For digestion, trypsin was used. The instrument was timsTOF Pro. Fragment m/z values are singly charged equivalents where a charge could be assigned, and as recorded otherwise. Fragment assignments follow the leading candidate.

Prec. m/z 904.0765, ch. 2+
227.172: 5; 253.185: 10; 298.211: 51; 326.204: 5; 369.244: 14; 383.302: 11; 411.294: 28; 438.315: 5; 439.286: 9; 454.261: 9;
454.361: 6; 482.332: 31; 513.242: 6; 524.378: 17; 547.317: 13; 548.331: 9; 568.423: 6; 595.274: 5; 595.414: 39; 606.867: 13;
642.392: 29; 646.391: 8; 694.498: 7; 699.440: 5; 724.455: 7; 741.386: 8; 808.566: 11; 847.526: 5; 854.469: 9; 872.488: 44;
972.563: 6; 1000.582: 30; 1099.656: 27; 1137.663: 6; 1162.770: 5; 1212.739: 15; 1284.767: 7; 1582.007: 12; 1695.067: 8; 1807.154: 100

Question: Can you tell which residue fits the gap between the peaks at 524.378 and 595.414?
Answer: The observed gap, 71.036, agrees with the residue mass of alanine (A), 71.037.

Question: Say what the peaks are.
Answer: y4 547.317, y5 +V 646.391, y7 +PE 872.488, y8 +K 1000.582, y9 +V 1099.656, y10 +L 1212.739, y10 2+ 606.867, y11 2+ +A 642.392, y15 2+ 847.526, b2 +LL 227.172, b3 +A 298.211, b4 +L 411.294, b5 +L 524.378, b6 +A 595.414, y7-H2O 854.469, a4 383.302, internal-VKPE 454.261

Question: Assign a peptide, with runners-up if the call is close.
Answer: LLALLALVKPEVWTLK
P(correct): 99%

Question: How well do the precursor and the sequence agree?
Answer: Expected m/z 904.0764; deviation +0.1 ppm.

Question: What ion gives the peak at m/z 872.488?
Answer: The ion y7 gives the peak at m/z 872.488; it corresponds to the last 7 residues (PEVWTLK), charge 1+.